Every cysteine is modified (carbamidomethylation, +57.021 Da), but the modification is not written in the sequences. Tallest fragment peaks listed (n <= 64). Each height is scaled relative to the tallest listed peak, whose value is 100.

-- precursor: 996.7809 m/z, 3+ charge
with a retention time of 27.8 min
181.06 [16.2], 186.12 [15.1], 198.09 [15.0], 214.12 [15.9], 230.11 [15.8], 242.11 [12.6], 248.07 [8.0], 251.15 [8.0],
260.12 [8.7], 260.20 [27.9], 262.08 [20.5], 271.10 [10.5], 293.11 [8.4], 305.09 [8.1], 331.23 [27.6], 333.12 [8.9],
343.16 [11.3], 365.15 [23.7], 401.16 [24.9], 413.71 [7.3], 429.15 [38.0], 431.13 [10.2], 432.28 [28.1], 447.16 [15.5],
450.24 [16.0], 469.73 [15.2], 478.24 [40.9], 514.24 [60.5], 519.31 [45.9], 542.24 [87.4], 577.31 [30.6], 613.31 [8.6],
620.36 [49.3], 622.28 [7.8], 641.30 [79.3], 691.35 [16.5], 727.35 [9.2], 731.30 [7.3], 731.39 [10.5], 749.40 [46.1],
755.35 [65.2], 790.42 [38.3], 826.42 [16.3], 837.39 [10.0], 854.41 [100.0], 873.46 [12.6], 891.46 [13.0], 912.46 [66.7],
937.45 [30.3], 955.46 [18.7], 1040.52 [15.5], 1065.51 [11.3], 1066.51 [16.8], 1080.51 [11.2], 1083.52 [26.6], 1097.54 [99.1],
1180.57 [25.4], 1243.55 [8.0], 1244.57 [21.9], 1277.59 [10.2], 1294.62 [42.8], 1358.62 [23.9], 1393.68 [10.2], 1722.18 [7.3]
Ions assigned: 260.20 (y2 +LK), 331.23 (y3 +A), 432.28 (y4 +T), 519.31 (y5 +S), 620.36 (y6 +T), 749.40 (y7 +E), 912.46 (y8 +Y), 1040.52 (y9 +Q), 1097.54 (y10 +G), 1244.57 (y11 +M[Oxidation]), 1358.62 (y12 +N), 429.15 (b4), 542.24 (b5 +I), 641.30 (b6 +V), 755.35 (b7 +N), 854.41 (b8 +V), 955.46 (b9 +T), 478.24 (b9++), 1083.52 (b10 +Q), 1243.55 (b11 +C), 622.28 (b11++), 731.39 (y7-H2O), 1080.51 (y10-NH3), 1180.57 (y11-CH4SO), 1294.62 (y12-CH4SO), 1393.68 (y13-CH4SO), 365.15 (b4-CH4SO), 577.31 (b6-CH4SO), 691.35 (b7-CH4SO), 790.42 (b8-CH4SO), 837.39 (b8-NH3), 937.45 (b9-H2O), 1065.51 (b10-H2O), 401.16 (a4), 514.24 (a5), 613.31 (a6), 727.35 (a7), 826.42 (a8), 186.12 (internal VN-CO), 214.12 (internal VN), 230.11 (internal TQ), 242.11 (internal STA-H2O), 248.07 (internal CS), 251.15 (internal HI), 260.12 (internal STA), 262.08 (internal NM[Oxidation]), 293.11 (internal YE), 305.09 (internal CSG), 333.12 (internal M[Oxidation]GQ), 447.16 (internal NM[Oxidation]GQ)
Peptide candidates: {"SGM[Oxidation]HIVNVTQCSGGSVNM[Oxidation]GQYETSTALK": "99%"}
Modified residues: oxidation on M3 and oxidation on M18 | Mass error: -7.2 ppm | Backbone bonds with an ion: 19 of 27 | Neutral mass: 2987.321 Da | Stretches of unproven order: S1-H4, S12-V16, L27-K28

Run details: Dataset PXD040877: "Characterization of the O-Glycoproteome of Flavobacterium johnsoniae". This sample is of Flavobacterium johnsoniae UW101 origin. Sample details: strain: UW101; material: soluble fraction; extract: SDS-PAGE gel bands, trypsin digest. The peptides result from digestion with trypsin. Acquisition instrument: Orbitrap Fusion Lumos.